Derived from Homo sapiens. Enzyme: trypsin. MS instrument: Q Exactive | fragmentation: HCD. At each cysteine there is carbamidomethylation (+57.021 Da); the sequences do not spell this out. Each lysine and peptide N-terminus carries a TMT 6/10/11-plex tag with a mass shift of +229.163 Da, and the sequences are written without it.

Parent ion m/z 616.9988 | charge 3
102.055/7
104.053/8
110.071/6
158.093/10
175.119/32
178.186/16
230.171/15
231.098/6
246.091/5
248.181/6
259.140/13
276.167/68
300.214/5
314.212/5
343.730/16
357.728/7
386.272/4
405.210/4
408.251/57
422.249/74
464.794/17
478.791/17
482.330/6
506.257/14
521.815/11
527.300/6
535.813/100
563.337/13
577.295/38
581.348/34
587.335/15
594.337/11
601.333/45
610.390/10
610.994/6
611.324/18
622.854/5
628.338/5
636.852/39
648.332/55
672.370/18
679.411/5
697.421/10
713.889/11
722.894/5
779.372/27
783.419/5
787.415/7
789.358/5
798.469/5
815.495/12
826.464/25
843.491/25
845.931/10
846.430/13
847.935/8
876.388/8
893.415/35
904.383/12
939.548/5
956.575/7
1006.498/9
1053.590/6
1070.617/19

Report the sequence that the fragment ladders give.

Precursor neutral mass is 1847.975 Da (m/z 616.9988, charge state 3+).

y series from the C-terminal end, starting value H2O + H+ (19.018):
y1 175.119: +156.101 = R
y2 276.167: +101.048 = T
y3 405.210: +129.043 = E
y4 506.257: +101.047 = T
y5 577.295: +71.038 = A
y6 648.332: +71.037 = A
y7 779.372: +131.040 = M
y8 893.415: +114.043 = N
y9 1006.498: +113.083 = L/I
How far from the last y ion to MH+? 842.48 = a gap, left open

b ladder as read from the N-terminus, with a proton (1.007) as the base:
b1 386.272: +385.265 = R with the terminal +229.16
b 843.491: +457.219 = a gap, left open
b 956.575: +113.084 = L/I
b 1070.617: +114.042 = N

That gives R{457.219}LNMAATETR; these steps do not settle the rest. I and L are not distinguished.

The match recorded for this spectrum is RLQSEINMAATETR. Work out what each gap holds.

Gap 457.219 -> LQSE (457.217)
Calculated mass 1847.973 Da; observed 1847.975 Da.

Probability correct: 0.99
Annotated peaks: y1 (175.12), y2 (276.17), y3 (405.21), y4 (506.26), y5 (577.30), y6 (648.33), y7 (779.37), y8 (893.42), y9 (1006.50), b1 (386.27), b3^2 (314.21), b4^2 (357.73), b5 (843.49), b5^2 (422.25), b6 (956.58), b6^2 (478.79), b7 (1070.62), b7^2 (535.81), b8^2 (601.33), b9^2 (636.85), b10^2 (672.37), b11^2 (722.89), b12^2 (787.42), y1-NH3 (158.09), y2-NH3 (259.14), y8-NH3 (876.39), b2-NH3 (482.33), b3-NH3 (610.39), b4-NH3 (697.42), b5-NH3 (826.46), b6-NH3 (939.55), b7-NH3 (1053.59), b7-NH3^2 (527.30), b9-NH3^2 (628.34), b11-H2O^2 (713.89), a5 (815.50), parent-H2O^3 (610.99), parent-NH3^3 (611.32), internal-TE (231.10), internal-NM (246.09), imm. E (102.06), imm. M (104.05), whole tag (230.17)